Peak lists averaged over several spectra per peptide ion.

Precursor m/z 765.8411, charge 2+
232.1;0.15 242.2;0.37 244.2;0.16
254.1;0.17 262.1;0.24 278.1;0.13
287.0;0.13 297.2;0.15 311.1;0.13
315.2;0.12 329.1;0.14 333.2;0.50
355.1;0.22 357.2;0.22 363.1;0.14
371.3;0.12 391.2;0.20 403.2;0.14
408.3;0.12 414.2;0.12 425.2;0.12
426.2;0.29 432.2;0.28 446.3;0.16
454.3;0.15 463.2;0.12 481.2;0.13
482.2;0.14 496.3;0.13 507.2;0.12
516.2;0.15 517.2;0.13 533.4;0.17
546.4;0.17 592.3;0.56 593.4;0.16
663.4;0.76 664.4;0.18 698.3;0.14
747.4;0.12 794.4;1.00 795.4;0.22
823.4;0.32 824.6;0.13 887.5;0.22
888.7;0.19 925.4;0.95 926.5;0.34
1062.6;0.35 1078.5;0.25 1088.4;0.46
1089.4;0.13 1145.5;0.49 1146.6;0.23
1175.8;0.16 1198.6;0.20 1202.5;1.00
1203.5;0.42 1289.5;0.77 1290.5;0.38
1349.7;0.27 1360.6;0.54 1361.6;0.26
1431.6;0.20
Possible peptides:
1. VAASGGYMMAC(+57.02)VADK (0.99)
Protein match: Probable protease SohB (sohB, P0AG14)
Location: 175-189
Peak identities:
232.1;0.15 [?] 242.2;0.37 [b3] 244.2;0.16 [y2-H2O]
254.1;0.17 [?] 262.1;0.24 [y2] 278.1;0.13 [?]
287.0;0.13 [?] 297.2;0.15 [?] 311.1;0.13 [b4-H2O]
315.2;0.12 [y3-H2O] 329.1;0.14 [b4] 333.2;0.50 [y3]
355.1;0.22 [?] 357.2;0.22 [?] 363.1;0.14 [?]
371.3;0.12 [?] 391.2;0.20 [?] 403.2;0.14 [?]
408.3;0.12 [?] 414.2;0.12 [?] 425.2;0.12 [b6-H2O]
426.2;0.29 [?] 432.2;0.28 [y4] 446.3;0.16 [?]
454.3;0.15 [?] 463.2;0.12 [y8^2] 481.2;0.13 [?]
482.2;0.14 [?] 496.3;0.13 [?] 507.2;0.12 [?]
516.2;0.15 [?] 517.2;0.13 [?] 533.4;0.17 [?]
546.4;0.17 [?] 592.3;0.56 [y5] 593.4;0.16 [y5 M+1]
663.4;0.76 [y6] 664.4;0.18 [y6 M+1] 698.3;0.14 [?]
747.4;0.12 [?] 794.4;1.00 [y7] 795.4;0.22 [y7 M+1]
823.4;0.32 [?] 824.6;0.13 [?] 887.5;0.22 [?]
888.7;0.19 [?] 925.4;0.95 [y8] 926.5;0.34 [y8 M+1]
1062.6;0.35 [?] 1078.5;0.25 [?] 1088.4;0.46 [y9]
1089.4;0.13 [y9 M+1] 1145.5;0.49 [y10] 1146.6;0.23 [y10 M+1]
1175.8;0.16 [?] 1198.6;0.20 [b12] 1202.5;1.00 [y11]
1203.5;0.42 [y11 M+1] 1289.5;0.77 [y12] 1290.5;0.38 [y12 M+1]
1349.7;0.27 [?] 1360.6;0.54 [y13] 1361.6;0.26 [y13 M+1]
1431.6;0.20 [y14]

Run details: Sample: Escherichia coli. The technique used to fragment the peptides was HCD. Low-resolution MS/MS; allow 0.5 m/z on fragment masses.